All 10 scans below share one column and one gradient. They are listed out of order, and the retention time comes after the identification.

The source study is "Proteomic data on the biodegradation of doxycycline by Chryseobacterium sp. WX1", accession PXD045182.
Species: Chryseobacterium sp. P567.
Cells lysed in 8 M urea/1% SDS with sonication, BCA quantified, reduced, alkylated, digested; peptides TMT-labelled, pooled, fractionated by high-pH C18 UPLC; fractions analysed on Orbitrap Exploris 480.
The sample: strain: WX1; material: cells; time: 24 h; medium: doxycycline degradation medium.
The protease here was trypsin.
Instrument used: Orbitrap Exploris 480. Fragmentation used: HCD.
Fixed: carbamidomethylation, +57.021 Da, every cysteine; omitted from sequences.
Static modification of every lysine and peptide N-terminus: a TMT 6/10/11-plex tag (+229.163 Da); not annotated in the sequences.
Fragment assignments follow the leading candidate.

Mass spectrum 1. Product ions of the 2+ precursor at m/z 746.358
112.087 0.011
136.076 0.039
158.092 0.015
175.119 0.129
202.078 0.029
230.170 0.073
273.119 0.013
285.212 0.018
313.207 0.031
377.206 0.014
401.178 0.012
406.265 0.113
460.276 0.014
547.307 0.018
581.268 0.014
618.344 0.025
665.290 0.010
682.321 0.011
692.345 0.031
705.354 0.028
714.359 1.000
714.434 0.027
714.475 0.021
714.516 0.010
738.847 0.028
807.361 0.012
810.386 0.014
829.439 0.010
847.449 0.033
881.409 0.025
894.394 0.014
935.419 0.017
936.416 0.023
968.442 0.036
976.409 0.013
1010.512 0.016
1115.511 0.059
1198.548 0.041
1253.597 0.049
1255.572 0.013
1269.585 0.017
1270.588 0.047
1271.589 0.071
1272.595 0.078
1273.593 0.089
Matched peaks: 175.119 = y1, 581.268 = y4, 682.321 = y5, 881.409 = y7, 968.442 = y8, 1115.511 = y9, 377.206 = b1, 158.092 = y1-NH3, 273.119 = y2-NH3, 401.178 = y3-NH3, 665.290 = y5-NH3, 460.276 = b2-CH4SO, 547.307 = b3-CH4SO, 618.344 = b4-CH4SO, 847.449 = b6-CH4SO, 1010.512 = b7-CH4SO, 1253.597 = b9-CH4SO, 714.359 = prec-CH4SO^2+, 112.087 = R-NH3 immonium, 136.076 = Y immonium, 230.170 = cleaved tag
Interpretation: M(ox)FSAQTYQDR - near certain, 99%
Eluted at 19.7 min

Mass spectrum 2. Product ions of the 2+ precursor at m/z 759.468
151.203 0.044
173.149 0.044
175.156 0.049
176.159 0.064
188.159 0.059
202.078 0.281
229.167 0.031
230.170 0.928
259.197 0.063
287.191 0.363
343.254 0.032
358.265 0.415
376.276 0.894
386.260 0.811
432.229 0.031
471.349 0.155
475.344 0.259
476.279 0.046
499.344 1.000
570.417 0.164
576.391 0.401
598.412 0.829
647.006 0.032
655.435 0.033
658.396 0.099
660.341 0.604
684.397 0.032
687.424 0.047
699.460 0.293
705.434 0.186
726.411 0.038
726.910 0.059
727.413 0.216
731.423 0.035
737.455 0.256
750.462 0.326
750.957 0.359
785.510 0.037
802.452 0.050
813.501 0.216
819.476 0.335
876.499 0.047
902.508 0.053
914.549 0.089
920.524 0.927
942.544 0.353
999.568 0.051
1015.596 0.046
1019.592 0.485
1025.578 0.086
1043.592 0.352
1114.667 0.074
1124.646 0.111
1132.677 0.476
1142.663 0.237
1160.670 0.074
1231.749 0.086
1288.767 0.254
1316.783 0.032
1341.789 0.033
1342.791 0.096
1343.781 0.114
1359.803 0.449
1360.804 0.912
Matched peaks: 376.276 = y1, 475.344 = y2, 576.391 = y3, 705.434 = y4, 819.476 = y5, 920.524 = y6, 1019.592 = y7, 1132.677 = y8, 1231.749 = y9, 287.191 = b1, 386.260 = b2, 499.344 = b3, 598.412 = b4, 699.460 = b5, 813.501 = b6, 942.544 = b7, 1043.592 = b8, 1142.663 = b9, 687.424 = y4-H2O, 802.452 = y5-NH3, 902.508 = y6-H2O, 1114.667 = y8-H2O, 1025.578 = b8-H2O, 1124.646 = b9-H2O, 259.197 = a1, 358.265 = a2, 471.349 = a3, 570.417 = a4, 785.510 = a6, 914.549 = a7, 1015.596 = a8, 750.462 = prec-H2O^2+, 750.957 = prec-NH3^2+, 230.170 = cleaved tag
Interpretation: GVLVTNETVK - near certain, 99%
Eluted at 27.3 min

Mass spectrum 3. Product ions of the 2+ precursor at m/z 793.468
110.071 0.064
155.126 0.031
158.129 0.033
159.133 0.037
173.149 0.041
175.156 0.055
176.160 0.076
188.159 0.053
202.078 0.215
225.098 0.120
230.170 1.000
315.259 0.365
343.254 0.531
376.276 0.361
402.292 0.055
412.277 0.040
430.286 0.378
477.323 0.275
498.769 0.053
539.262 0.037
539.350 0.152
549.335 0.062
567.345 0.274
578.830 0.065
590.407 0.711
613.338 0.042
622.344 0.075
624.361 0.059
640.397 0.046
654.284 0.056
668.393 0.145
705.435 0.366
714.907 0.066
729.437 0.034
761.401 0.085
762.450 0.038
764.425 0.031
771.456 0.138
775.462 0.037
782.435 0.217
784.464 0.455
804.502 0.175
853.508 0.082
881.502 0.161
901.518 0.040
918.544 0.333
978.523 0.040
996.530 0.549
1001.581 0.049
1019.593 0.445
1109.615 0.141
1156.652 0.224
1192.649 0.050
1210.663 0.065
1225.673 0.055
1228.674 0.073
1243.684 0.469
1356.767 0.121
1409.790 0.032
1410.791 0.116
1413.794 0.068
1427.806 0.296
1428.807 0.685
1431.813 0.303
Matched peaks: 376.276 = y1, 477.323 = y2, 590.407 = y3, 705.435 = y4, 804.502 = y5, 918.544 = y6, 1019.593 = y7, 1156.652 = y8, 578.830 = y8^2+, 1243.684 = y9, 622.344 = y9^2+, 343.254 = b1, 430.286 = b2, 567.345 = b3, 668.393 = b4, 782.435 = b5, 881.502 = b6, 996.530 = b7, 498.769 = b7^2+, 1109.615 = b8, 1210.663 = b9, 901.518 = y6-NH3, 1001.581 = y7-H2O, 1225.673 = y9-H2O, 613.338 = y9-H2O^2+, 412.277 = b2-H2O, 549.335 = b3-H2O, 764.425 = b5-H2O, 978.523 = b7-H2O, 1192.649 = b9-H2O, 315.259 = a1, 402.292 = a2, 539.350 = a3, 640.397 = a4, 853.508 = a6, 784.464 = prec-H2O^2+, 225.098 = int. SH, 110.071 = H immonium, 230.170 = cleaved tag
Interpretation: ISHTNVDLTK - near certain, 99%
Eluted at 22.7 min

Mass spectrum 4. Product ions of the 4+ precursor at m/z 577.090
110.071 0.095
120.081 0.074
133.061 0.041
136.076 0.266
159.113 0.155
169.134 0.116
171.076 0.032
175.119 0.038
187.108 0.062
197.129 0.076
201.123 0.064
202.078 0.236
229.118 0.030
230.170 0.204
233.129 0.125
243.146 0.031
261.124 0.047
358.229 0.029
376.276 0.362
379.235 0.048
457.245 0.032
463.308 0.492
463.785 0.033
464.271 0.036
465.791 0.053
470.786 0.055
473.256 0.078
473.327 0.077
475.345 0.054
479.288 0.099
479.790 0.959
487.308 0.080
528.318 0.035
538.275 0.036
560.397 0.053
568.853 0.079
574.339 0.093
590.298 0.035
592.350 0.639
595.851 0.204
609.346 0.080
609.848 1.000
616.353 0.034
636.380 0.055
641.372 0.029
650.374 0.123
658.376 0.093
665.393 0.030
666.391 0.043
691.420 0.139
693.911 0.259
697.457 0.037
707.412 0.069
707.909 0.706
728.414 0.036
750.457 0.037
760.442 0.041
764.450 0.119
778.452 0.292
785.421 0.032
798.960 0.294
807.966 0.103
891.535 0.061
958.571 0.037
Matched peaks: 376.276 = y1, 463.308 = y2, 592.350 = y3, 691.420 = y4, 778.452 = y5, 891.535 = y6, 358.229 = b1, 473.256 = b2, 958.571 = b5, 479.790 = b5^2+, 528.318 = b6^2+, 609.848 = b7^2+, 658.376 = b8^2+, 707.909 = b9^2+, 764.450 = b10^2+, 807.966 = b11^2+, 574.339 = y3-H2O, 760.442 = y5-H2O, 470.786 = b5-H2O^2+, 798.960 = b11-H2O^2+, 159.113 = int. SV-CO, 169.134 = int. PV-CO, 187.108 = int. SV, 197.129 = int. PV, 201.123 = int. IS, 229.118 = int. VE, 233.129 = int. PY-CO, 261.124 = int. PY, 457.245 = int. PYPV, 136.076 = Y immonium, 230.170 = cleaved tag
Interpretation: QDGAKPYPVISVESK - near certain, 99%
Another precursor seems to contribute: GSIYYQNDPLGTAHAIK, charge 4, m/z 577.32; its peaks: 487.308 = b3, 560.397 = y3, 650.374 = b4, 697.457 = y4
Eluted at 30.9 min

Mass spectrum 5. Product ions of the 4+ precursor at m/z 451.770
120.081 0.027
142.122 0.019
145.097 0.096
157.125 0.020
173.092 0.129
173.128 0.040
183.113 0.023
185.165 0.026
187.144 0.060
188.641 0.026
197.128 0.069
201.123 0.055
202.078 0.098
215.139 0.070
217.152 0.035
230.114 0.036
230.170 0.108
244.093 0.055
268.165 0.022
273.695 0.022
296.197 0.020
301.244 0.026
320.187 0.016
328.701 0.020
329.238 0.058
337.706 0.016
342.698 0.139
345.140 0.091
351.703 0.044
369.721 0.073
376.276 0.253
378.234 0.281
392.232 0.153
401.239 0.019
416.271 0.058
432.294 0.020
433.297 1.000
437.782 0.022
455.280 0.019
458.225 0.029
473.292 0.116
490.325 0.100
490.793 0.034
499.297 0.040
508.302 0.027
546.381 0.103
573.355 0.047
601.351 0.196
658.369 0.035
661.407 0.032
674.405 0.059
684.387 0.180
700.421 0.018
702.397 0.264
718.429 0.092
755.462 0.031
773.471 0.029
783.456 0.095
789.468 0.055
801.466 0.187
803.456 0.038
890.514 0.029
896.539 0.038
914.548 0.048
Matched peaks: 376.276 = y1, 188.641 = y1^2+, 433.297 = y2, 217.152 = y2^2+, 546.381 = y3, 273.695 = y3^2+, 661.407 = y4, 718.429 = y5, 789.468 = y6, 890.514 = y7, 329.238 = b1, 416.271 = b2, 473.292 = b3, 601.351 = b4, 702.397 = b5, 801.466 = b6, 914.548 = b7, 700.421 = y5-H2O, 455.280 = b3-H2O, 684.387 = b5-H2O, 783.456 = b6-H2O, 896.539 = b7-H2O, 301.244 = a1, 573.355 = a4, 674.405 = a5, 773.471 = a6, 145.097 = int. TA-CO, 173.092 = int. TA, 173.128 = int. TV-CO, 183.113 = int. TV-H2O, 187.144 = int. IT-CO, 197.128 = int. IT-H2O, 201.123 = int. TV, 215.139 = int. IT, 230.114 = int. QT, 244.093 = int. AGD, 345.140 = int. TAGD, 230.170 = cleaved tag
Interpretation: VSGQTVITAGDLGK - near certain, 99%
Eluted at 31.7 min

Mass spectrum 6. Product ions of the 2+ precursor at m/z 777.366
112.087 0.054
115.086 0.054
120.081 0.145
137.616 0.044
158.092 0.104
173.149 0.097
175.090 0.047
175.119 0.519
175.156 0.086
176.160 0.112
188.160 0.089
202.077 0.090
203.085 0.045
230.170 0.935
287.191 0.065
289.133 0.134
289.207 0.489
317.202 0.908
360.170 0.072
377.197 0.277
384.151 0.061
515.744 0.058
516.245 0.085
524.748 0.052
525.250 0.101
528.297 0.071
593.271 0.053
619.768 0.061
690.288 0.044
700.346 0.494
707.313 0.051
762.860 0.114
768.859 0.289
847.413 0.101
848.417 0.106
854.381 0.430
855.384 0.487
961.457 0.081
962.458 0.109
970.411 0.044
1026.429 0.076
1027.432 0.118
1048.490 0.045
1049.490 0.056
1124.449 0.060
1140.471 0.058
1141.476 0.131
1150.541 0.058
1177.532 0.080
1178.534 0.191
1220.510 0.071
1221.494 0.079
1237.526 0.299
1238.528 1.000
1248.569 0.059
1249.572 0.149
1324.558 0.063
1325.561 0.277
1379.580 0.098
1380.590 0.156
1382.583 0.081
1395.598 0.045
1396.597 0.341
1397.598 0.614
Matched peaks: 175.119 = y1, 377.197 = y3, 593.271 = y5, 707.313 = y6, 854.381 = y7, 1026.429 = y9, 1140.471 = y10, 1237.526 = y11, 317.202 = b1, 528.297 = b3, 700.346 = b5, 847.413 = b6, 961.457 = b7, 1048.490 = b8, 1177.532 = b9, 1248.569 = b10, 158.092 = y1-NH3, 289.133 = y2-NH3, 360.170 = y3-NH3, 690.288 = y6-NH3, 289.207 = a1, 175.090 = int. AM-CO, 203.085 = int. AM, 384.151 = int. PNGD, 112.087 = R-NH3 immonium, 120.081 = F immonium, 230.170 = cleaved tag, 848.417 = b6 isotope, 1049.490 = b8 isotope
Interpretation: SPNGDFNSEAMR - near certain, 99%
Eluted at 19.3 min

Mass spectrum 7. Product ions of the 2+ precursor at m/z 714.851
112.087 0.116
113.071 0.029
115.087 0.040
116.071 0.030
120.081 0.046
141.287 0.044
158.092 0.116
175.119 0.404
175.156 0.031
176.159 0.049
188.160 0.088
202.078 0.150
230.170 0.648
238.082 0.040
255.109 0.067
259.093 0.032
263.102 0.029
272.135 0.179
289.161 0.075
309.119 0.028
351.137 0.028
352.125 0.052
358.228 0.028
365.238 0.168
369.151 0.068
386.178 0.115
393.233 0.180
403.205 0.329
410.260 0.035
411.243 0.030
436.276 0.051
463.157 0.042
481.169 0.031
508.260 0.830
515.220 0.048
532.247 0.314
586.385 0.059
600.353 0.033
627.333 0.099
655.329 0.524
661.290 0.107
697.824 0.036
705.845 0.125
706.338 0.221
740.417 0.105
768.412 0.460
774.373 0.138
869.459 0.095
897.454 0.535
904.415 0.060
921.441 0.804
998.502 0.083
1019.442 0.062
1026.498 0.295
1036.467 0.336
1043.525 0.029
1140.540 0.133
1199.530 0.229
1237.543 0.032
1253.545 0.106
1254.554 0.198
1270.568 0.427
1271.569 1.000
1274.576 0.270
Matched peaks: 175.119 = y1, 289.161 = y2, 403.205 = y3, 532.247 = y4, 661.290 = y5, 774.373 = y6, 921.441 = y7, 1036.467 = y8, 393.233 = b1, 508.260 = b2, 655.329 = b3, 768.412 = b4, 897.454 = b5, 1026.498 = b6, 1140.540 = b7, 158.092 = y1-NH3, 272.135 = y2-NH3, 386.178 = y3-NH3, 515.220 = y4-NH3, 904.415 = y7-NH3, 1019.442 = y8-NH3, 365.238 = a1, 627.333 = a3, 740.417 = a4, 869.459 = a5, 998.502 = a6, 705.845 = prec-H2O^2+, 706.338 = prec-NH3^2+, 259.093 = int. EE, 263.102 = int. DF, 112.087 = R-NH3 immonium, 120.081 = F immonium, 230.170 = cleaved tag
Interpretation: YDFLEENNR - near certain, 99%
Eluted at 29.4 min

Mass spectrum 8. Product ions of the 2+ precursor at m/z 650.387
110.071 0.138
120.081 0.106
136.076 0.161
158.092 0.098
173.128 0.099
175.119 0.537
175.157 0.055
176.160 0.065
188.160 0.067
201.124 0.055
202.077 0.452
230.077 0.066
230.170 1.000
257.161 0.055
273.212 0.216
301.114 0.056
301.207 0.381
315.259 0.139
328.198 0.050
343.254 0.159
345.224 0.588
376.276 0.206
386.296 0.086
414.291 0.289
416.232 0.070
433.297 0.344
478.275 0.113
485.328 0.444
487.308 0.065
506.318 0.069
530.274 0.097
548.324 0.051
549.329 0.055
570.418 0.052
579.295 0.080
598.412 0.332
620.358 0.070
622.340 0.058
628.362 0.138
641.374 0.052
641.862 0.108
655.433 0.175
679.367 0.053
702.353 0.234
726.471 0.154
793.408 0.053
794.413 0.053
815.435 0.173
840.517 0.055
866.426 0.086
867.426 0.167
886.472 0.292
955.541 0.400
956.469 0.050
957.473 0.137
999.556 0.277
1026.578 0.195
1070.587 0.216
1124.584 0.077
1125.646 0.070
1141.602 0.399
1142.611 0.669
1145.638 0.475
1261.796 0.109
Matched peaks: 175.119 = y1, 345.224 = y3, 702.353 = y7, 815.435 = y8, 886.472 = y9, 999.556 = y10, 301.207 = b1, 414.291 = b2, 485.328 = b3, 598.412 = b4, 655.433 = b5, 726.471 = b6, 840.517 = b7, 955.541 = b8, 1026.578 = b9, 1125.646 = b10, 158.092 = y1-NH3, 257.161 = y2-NH3, 328.198 = y3-NH3, 273.212 = a1, 386.296 = a2, 570.418 = a4, 641.374 = prec-H2O^2+, 230.077 = int. ND, 301.114 = int. AND, 230.170 = cleaved tag
Interpretation: ALAIGANDAVR - very likely, 90%
Eluted at 26.9 min

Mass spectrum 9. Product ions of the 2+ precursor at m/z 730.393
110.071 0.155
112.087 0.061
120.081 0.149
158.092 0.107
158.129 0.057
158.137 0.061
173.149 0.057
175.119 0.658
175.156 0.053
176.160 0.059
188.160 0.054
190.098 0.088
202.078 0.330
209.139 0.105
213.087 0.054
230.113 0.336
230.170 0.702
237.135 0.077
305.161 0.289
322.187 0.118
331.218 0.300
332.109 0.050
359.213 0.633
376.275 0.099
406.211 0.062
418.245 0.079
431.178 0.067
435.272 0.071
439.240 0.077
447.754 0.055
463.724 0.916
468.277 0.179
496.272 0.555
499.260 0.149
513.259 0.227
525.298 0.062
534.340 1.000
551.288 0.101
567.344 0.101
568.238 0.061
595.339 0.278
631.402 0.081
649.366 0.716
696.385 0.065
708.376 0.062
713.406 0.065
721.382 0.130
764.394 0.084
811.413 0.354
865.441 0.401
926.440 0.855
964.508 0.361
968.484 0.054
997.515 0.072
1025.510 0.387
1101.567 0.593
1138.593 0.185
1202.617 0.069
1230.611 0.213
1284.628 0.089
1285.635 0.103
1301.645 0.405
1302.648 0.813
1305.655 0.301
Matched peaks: 175.119 = y1, 322.187 = y2, 435.272 = y3, 534.340 = y4, 649.366 = y5, 764.394 = y6, 865.441 = y7, 964.508 = y8, 1101.567 = y9, 551.288 = y9^2+, 359.213 = b1, 496.272 = b2, 595.339 = b3, 696.385 = b4, 811.413 = b5, 406.211 = b5^2+, 926.440 = b6, 463.724 = b6^2+, 1025.510 = b7, 513.259 = b7^2+, 1138.593 = b8, 158.092 = y1-NH3, 305.161 = y2-NH3, 418.245 = y3-NH3, 331.218 = a1, 468.277 = a2, 567.344 = a3, 997.515 = a7, 721.382 = prec-H2O^2+, 209.139 = int. HV-CO, 237.135 = int. HV, 332.109 = int. TDD, 431.178 = int. VTDD, 110.071 = H immonium, 112.087 = R-NH3 immonium, 120.081 = F immonium, 230.170 = cleaved tag
Interpretation: EHVTDDVIFR - near certain, 99%
Eluted at 24.7 min

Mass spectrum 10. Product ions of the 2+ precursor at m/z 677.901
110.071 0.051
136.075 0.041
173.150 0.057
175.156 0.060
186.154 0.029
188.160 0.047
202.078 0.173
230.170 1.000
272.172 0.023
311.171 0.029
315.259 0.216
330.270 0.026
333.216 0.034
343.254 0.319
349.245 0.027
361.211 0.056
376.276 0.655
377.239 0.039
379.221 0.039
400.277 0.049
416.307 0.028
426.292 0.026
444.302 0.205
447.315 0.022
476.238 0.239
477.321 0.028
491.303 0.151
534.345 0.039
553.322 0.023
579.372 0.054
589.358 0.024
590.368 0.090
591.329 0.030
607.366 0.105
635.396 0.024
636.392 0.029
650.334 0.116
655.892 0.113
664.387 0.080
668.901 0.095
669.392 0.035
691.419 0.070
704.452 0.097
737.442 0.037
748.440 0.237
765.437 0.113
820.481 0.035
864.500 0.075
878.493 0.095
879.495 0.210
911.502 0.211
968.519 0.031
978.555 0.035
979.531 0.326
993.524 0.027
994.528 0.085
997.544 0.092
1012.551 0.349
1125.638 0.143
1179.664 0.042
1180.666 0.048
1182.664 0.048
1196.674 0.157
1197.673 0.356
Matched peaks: 376.276 = y1, 491.303 = y2, 590.368 = y3, 691.419 = y4, 748.440 = y5, 911.502 = y6, 1012.551 = y7, 343.254 = b1, 444.302 = b2, 607.366 = b3, 664.387 = b4, 765.437 = b5, 864.500 = b6, 979.531 = b7, 426.292 = b2-H2O, 589.358 = b3-H2O, 315.259 = a1, 416.307 = a2, 579.372 = a3, 636.392 = a4, 737.442 = a5, 668.901 = prec-H2O^2+, 669.392 = prec-NH3^2+, 136.075 = Y immonium, 230.170 = cleaved tag
Interpretation: LTYGTVDK - near certain, 99%
Eluted at 26.5 min